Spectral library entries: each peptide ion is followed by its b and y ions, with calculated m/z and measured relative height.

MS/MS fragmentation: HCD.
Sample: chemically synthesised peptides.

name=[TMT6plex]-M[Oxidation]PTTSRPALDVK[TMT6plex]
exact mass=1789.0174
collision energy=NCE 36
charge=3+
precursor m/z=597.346
MZ                      Relative intensity [%]  annotation
=======================================================================
376.276                 28.0                    y1
377.206                 23.0                    b1
436.276                 10.0                    y6^2
460.247                 12.0                    b6^2
475.344                 86.0                    y2
514.327                 5.0                     y7^2
544.292                 1.0                     b8^2
557.843                 10.0                    y8^2
575.306                 3.0                     b3
590.371                 35.0                    y3
608.367                 21.0                    y9^2
658.348                 13.0                    b10^2
703.455                 19.0                    y4
707.417                 100.0                   y11^2
774.492                 9.0                     y5
871.545                 56.0                    y6

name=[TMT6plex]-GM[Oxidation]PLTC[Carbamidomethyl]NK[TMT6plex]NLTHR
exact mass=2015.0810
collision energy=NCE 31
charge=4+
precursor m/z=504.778
MZ                      Relative intensity [%]  annotation
=======================================================================
175.119                 8.0                     y1
287.192                 5.0                     b1
312.178                 2.0                     y2
413.226                 8.0                     y3
424.566                 1.0                     y8^3
434.227                 72.0                    b2
458.249                 2.0                     y9^3
499.309                 6.0                     y6^2
526.310                 3.0                     y4
528.294                 2.0                     y11^3
531.280                 1.0                     b3
556.330                 16.0                    y7^2
636.346                 37.0                    y8^2
640.353                 7.0                     y5
644.364                 5.0                     b4
686.870                 100.0                   y9^2
688.875                 1.0                     b8^2
743.411                 3.0                     y10^2
745.412                 3.0                     b5
745.897                 1.0                     b9^2
791.938                 3.0                     y11^2

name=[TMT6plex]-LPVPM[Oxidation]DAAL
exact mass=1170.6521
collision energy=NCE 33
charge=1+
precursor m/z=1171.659
MZ                      Relative intensity [%]  annotation
=======================================================================
343.254                 76.0                    b1
440.307                 23.0                    b2
539.375                 100.0                   b3
633.291                 47.0                    y6
732.360                 1.0                     y7
783.464                 1.0                     b5
829.412                 9.0                     y8
898.491                 8.0                     b6
969.528                 3.0                     b7
1040.565                3.0                     b8

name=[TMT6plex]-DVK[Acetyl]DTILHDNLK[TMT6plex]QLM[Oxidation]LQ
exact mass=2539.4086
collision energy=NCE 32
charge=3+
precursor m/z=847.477
MZ                      Relative intensity [%]  annotation
=======================================================================
147.076                 94.0                    y1
260.160                 100.0                   y2
307.689                 3.0                     b3^2
345.197                 54.0                    b1
365.203                 15.0                    b4^2
407.196                 61.0                    y3
415.727                 19.0                    b5^2
444.266                 39.0                    b2
472.269                 6.0                     b6^2
520.280                 28.0                    y4
597.340                 36.0                    b8^2
614.371                 8.0                     b3
616.865                 20.0                    y8^2
648.339                 20.0                    y5
654.854                 57.0                    b9^2
674.379                 48.0                    y9^2
711.875                 36.0                    b10^2
729.398                 45.0                    b4
742.908                 26.0                    y10^2
768.417                 22.0                    b11^2
799.450                 53.0                    y11^2
830.446                 42.0                    b5
906.516                 11.0                    y13^2
943.530                 42.0                    b6
947.046                 23.0                    b12^2
1005.596                17.0                    y6
1011.075                14.0                    b13^2
1056.614                51.0                    b7
1067.617                13.0                    b14^2
1118.681                5.0                     y7
1141.135                5.0                     b15^2
1232.723                7.0                     y8
1347.750                11.0                    y9
1484.809                7.0                     y10

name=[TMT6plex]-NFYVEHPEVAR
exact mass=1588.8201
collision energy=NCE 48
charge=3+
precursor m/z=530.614
MZ                      Relative intensity [%]  annotation
=======================================================================
175.119                 41.4                    y1
246.156                 8.6                     y2
286.164                 2.9                     y5^2
344.213                 72.9                    b1
345.224                 34.3                    y3
474.267                 22.9                    y4
491.282                 100.0                   b2
571.320                 57.1                    y5
654.345                 74.3                    b3
708.379                 7.1                     y6
753.413                 17.1                    b4
837.421                 2.9                     y7
882.456                 7.1                     b5

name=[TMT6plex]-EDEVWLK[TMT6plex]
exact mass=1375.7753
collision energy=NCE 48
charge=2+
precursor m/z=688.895
MZ                      Relative intensity [%]  annotation
=======================================================================
359.213                 26.0                    b1
376.276                 36.0                    y1
474.240                 100.0                   b2
489.360                 19.0                    y2
603.282                 97.0                    b3
675.439                 8.0                     y3
702.351                 27.0                    b4
774.508                 2.0                     y4
888.430                 4.0                     b5

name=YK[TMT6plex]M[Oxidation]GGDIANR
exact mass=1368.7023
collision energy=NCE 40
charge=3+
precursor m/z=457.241
MZ                      Relative intensity [%]  annotation
=======================================================================
175.119                 62.0                    y1
237.145                 2.0                     y4^2
261.168                 4.0                     b2^2
289.162                 17.0                    y2
334.686                 10.0                    b3^2
360.199                 76.0                    y3
449.221                 3.0                     b6^2
473.283                 86.0                    y4
521.328                 100.0                   b2
541.281                 2.0                     b8^2
588.310                 30.0                    y5
603.827                 9.0                     y9^2
645.331                 34.0                    y6
702.353                 75.0                    y7
849.388                 3.0                     y8